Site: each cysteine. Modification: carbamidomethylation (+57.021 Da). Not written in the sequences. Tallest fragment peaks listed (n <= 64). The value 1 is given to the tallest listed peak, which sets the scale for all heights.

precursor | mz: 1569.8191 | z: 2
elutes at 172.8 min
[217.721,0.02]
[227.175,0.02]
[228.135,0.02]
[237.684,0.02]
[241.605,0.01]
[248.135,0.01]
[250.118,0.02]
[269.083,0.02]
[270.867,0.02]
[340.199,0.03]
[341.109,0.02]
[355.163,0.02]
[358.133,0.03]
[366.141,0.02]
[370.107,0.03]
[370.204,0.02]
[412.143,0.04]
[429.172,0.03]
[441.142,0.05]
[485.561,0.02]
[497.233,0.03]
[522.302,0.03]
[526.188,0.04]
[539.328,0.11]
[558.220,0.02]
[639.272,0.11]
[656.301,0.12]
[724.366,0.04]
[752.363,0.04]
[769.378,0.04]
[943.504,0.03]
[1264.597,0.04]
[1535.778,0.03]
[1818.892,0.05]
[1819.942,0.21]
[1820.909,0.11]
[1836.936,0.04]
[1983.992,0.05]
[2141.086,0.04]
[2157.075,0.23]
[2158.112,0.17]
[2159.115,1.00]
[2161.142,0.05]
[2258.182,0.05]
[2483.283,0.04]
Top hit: NGDAANILLVPNKPLCLETFQQYPPLGR
How sure: good
Chemical formula: C141H224N38O41S; Monoisotopic mass: 3137.6332 Da; Precursor error: -3.0 ppm; Matched intensity: 29%; Cleavages seen: 7 of 27; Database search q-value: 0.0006; Observed mass: 3137.624 Da
Peak annotations: 2158.112 -> y18 | 656.301 -> b7 | 539.328 -> y5 | 639.272 -> b7-NH3 | 1818.892 -> y15 | 752.363 -> b8-NH3 | 526.188 -> b6-NH3 | 2141.086 -> y18-NH3 | 769.378 -> b8 | 412.143 -> b5-NH3 | 429.172 -> b5 | 340.199 -> int PNK | 522.302 -> y5-NH3 | 358.133 -> b4 | 341.109 -> b4-NH3 | 269.083 -> b3-H2O

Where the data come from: In terms of species, the sample is from Schistosoma mansoni. Sample details: material: male head; time: adult, 45 days after mouse infection; sex: male. Digestion was done with trypsin.